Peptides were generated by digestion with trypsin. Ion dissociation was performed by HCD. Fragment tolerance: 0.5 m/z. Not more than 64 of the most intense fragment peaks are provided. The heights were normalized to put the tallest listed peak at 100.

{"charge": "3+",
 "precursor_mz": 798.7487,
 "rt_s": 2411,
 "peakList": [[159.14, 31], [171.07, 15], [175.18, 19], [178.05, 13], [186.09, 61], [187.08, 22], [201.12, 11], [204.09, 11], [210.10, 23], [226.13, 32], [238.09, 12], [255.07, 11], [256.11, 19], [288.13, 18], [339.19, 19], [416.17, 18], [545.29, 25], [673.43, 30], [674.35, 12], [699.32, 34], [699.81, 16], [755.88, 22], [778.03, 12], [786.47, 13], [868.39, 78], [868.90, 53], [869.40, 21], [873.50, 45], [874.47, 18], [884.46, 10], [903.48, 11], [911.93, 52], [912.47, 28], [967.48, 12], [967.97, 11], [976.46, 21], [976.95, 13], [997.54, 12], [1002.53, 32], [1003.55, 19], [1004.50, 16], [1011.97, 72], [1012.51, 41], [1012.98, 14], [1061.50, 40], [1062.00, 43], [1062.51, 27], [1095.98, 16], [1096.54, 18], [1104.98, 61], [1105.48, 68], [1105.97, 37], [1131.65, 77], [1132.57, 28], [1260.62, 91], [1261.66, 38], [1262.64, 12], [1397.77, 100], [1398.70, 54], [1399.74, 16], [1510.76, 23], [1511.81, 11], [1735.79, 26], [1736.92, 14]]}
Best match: K(cam)SVAESPQLHEEESLKEQLR [0.45]; alternatively (cam)-KSVAESPQLHEEESLKEQLR [0.40]
Same sequence; the site is what is uncertain.
Neutral mass: 2393.224 Da
Peaks accounted for for the leading candidate: 175.18 y1, 255.07 b2-H2O, 256.11 b2-NH3, 288.13 y2, 545.29 y4, 673.43 y5, 674.35 y5 13C, 699.32 y11²⁺, 755.88 y12²⁺, 786.47 y6, 868.39 y14²⁺, 873.50 y7, 874.47 y7 13C, 884.46 b8, 911.93 y15²⁺, 967.48 y16-H2O²⁺, 976.46 y16²⁺, 997.54 b9, 1002.53 y8, 1003.55 y8 13C, 1011.97 y17²⁺, 1062.00 y18²⁺, 1096.54 y19-NH3²⁺ or y19-H2O²⁺, 1105.48 y19²⁺, 1131.65 y9, 1132.57 y9 13C, 1260.62 y10, 1261.66 y10 13C, 1397.77 y11, 1398.70 y11 13C, 1510.76 y12, 1511.81 y12 13C, 1735.79 y14, 1736.92 y14 13C